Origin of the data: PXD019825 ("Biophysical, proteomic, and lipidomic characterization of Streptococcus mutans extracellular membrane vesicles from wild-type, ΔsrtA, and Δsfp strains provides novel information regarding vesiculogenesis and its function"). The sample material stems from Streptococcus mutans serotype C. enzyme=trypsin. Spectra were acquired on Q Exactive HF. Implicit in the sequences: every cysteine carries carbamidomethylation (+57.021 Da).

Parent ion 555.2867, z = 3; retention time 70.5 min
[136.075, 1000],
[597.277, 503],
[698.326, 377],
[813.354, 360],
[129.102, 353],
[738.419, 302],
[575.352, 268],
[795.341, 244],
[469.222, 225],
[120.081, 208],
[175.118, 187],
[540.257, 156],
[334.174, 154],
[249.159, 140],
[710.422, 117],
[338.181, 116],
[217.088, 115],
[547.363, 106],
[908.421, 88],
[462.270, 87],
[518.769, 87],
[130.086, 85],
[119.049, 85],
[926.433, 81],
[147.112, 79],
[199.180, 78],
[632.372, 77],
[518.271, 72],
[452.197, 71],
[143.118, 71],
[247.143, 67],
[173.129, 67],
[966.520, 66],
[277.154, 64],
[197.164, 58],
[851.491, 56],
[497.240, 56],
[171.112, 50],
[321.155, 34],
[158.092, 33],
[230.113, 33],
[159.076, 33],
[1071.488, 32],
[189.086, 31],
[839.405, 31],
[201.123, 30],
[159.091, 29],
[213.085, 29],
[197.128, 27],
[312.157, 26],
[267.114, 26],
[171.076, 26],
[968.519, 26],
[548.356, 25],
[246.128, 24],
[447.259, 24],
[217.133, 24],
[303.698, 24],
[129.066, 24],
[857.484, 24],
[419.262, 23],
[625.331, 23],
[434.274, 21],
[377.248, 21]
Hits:
1. KLGYIYLDTGAMYR 99%
Modifications: none | Mass error: -3.4 ppm | Share of listed intensity explained: 72% | Bonds covered: 10 of 13 | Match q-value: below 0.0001 | Source protein: Cytidylate kinase (cmk, A0AAX1K5N6) | Species: Streptococcus mutans | Order taken from the database: K1-Y4
Identified fragments:
[136.075, 1000] [imm. Y],
[597.277, 503] [y5],
[698.326, 377] [y6],
[813.354, 360] [y7],
[129.102, 353] [unknown],
[738.419, 302] [b6],
[575.352, 268] [b5],
[795.341, 244] [y7-H2O],
[469.222, 225] [y3],
[120.081, 208] [unknown],
[175.118, 187] [y1],
[540.257, 156] [y4],
[334.174, 154] [internal LGY],
[249.159, 140] [internal YI-CO],
[710.422, 117] [a6],
[338.181, 116] [y2],
[217.088, 115] [unknown],
[547.363, 106] [unknown],
[908.421, 88] [y8-H2O],
[462.270, 87] [b4],
[518.769, 87] [unknown],
[130.086, 85] [unknown],
[119.049, 85] [unknown],
[926.433, 81] [y8],
[147.112, 79] [unknown],
[199.180, 78] [unknown],
[632.372, 77] [unknown],
[518.271, 72] [unknown],
[452.197, 71] [y3-NH3],
[143.118, 71] [internal LG-CO],
[247.143, 67] [unknown],
[173.129, 67] [unknown],
[966.520, 66] [b8],
[277.154, 64] [internal YI],
[197.164, 58] [unknown],
[851.491, 56] [b7],
[497.240, 56] [internal GYIY],
[171.112, 50] [internal LG],
[321.155, 34] [y2-NH3],
[158.092, 33] [y1-NH3],
[230.113, 33] [internal TGA],
[159.076, 33] [internal TG],
[1071.488, 32] [y9-H2O],
[189.086, 31] [unknown],
[839.405, 31] [unknown],
[201.123, 30] [unknown],
[159.091, 29] [unknown],
[213.085, 29] [unknown],
[197.128, 27] [unknown],
[312.157, 26] [unknown],
[267.114, 26] [unknown],
[171.076, 26] [unknown],
[968.519, 26] [unknown],
[548.356, 25] [unknown],
[246.128, 24] [unknown],
[447.259, 24] [internal LGYI],
[217.133, 24] [unknown],
[303.698, 24] [unknown],
[129.066, 24] [internal GA],
[857.484, 24] [unknown],
[419.262, 23] [unknown],
[625.331, 23] [unknown],
[434.274, 21] [a4],
[377.248, 21] [unknown]